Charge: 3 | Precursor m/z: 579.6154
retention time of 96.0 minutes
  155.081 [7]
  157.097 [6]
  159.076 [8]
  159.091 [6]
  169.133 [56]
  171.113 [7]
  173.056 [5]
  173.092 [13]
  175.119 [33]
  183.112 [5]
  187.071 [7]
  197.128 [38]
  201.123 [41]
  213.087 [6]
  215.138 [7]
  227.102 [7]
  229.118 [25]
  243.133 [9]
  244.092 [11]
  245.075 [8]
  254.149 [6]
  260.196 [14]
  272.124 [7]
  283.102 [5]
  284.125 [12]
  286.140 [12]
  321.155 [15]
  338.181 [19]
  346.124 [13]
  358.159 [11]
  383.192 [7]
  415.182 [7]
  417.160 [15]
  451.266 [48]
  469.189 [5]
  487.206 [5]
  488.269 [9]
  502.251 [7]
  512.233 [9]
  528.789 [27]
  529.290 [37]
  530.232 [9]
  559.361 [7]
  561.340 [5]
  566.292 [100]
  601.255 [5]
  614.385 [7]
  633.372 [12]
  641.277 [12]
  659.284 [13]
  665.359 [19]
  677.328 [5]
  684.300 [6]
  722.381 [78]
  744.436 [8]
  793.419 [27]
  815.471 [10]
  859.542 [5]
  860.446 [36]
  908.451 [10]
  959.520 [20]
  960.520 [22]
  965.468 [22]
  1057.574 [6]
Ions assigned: 175.119 = y1 +R | 338.181 = y2 +Y | 451.266 = y3 +I | 566.292 = y4 +D | 665.359 = y5 +V | 722.381 = y6 +G | 793.419 = y7 +A | 908.451 = y8 +D | 965.468 = y9 +G | 173.092 = b2 +AT | 417.160 = b4 +ED | 659.284 = b6 +LE | 321.155 = y2-NH3 | 155.081 = b2-H2O | 284.125 = b3-H2O | 512.233 = b5-H2O | 641.277 = b6-H2O | 157.097 = GV internal | 159.076 = DA-CO internal | 171.113 = LG internal | 173.056 = GD internal | 187.071 = DA internal | 201.123 = DL-CO internal | 215.138 = LE-CO internal | 229.118 = DL internal | 243.133 = LE internal | 244.092 = GDA internal | 245.075 = ED internal | 272.124 = GVD internal | 286.140 = LGD internal | 346.124 = TED internal | 358.159 = EDL internal | 415.182 = ELGD internal | 487.206 = EDLE internal
Peptide matches:
- ATEDLELGDAGVDIYR [0.99]
Mods: none
Theoretical neutral mass: 1735.8265 Da
Mass error: -1.2 ppm
Bond coverage: 12 of 15
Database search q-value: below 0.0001
Source protein: DNA-directed RNA polymerase subunit beta (rpoB, Q5LMQ5)
Taxon: Ruegeria pomeroyi
Observed mass: 1735.824 Da

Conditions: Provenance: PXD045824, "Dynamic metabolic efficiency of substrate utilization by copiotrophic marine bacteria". Species in the dataset: Alteromonas macleodii and Ruegeria pomeroyi DSS-3. Sample details: strain: DSS-3; material: cells; medium: acetate. Digestion enzyme: trypsin. Instrument = Orbitrap Fusion.